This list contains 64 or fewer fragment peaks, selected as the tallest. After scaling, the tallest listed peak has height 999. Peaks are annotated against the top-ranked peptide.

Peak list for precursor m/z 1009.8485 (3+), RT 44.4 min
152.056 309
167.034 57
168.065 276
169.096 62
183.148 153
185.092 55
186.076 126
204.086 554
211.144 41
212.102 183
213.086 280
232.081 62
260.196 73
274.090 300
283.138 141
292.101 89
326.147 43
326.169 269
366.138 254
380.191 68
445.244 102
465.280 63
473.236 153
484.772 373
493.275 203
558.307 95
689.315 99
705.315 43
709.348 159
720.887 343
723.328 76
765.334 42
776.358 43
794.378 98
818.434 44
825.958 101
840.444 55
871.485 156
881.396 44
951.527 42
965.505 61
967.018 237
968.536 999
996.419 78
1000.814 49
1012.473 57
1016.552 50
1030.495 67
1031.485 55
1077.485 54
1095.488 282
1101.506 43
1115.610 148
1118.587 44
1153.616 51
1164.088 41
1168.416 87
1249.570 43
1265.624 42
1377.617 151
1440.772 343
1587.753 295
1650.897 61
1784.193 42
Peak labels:
* 260.196 = y2
* 871.485 = y8
* 968.536 = y9
* 484.772 = y9(2+)
* 1115.610 = y10
* 558.307 = y10(2+)
* 1440.772 = y13
* 720.887 = y13(2+)
* 1650.897 = y15
* 825.958 = y15(2+)
* 967.018 = y18(2+)
* 1016.552 = y19(2+)
* 723.328 = b8
* 881.396 = b10
* 996.419 = b11
* 1095.488 = b12
* 1377.617 = b15
* 1587.753 = b17
* 705.315 = b8-H2O
* 776.358 = b9-H2O
* 1077.485 = b12-H2O
* 169.096 = int(AP)
* 183.148 = int(PI-CO)
* 185.092 = int(PD-CO)
* 211.144 = int(PI)
* 212.102 = int(PN)
* 213.086 = int(PD)
* 283.138 = int(PNA)
* 326.169 = int(IPD)
* 380.191 = int(PNAP)
* 473.236 = int(PDLF)
* 493.275 = int(PNAPI)
Best candidate: TSSGGSFVASDVPNAPIPDLFPPGQITDLK (good, 90%)
Modifications: none
Bonds covered: 10 of 29
Neutral mass: 3026.524 Da

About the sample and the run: Tissue samples come in paired C and N pieces from nine donors (G2–G10), possibly cancer and adjacent normal tissue. Plasma and RB samples were processed in triplicate with additional pretreatment variants (SMSC, RPR). Digestion protease: trypsin. Fragmentation mode: HCD.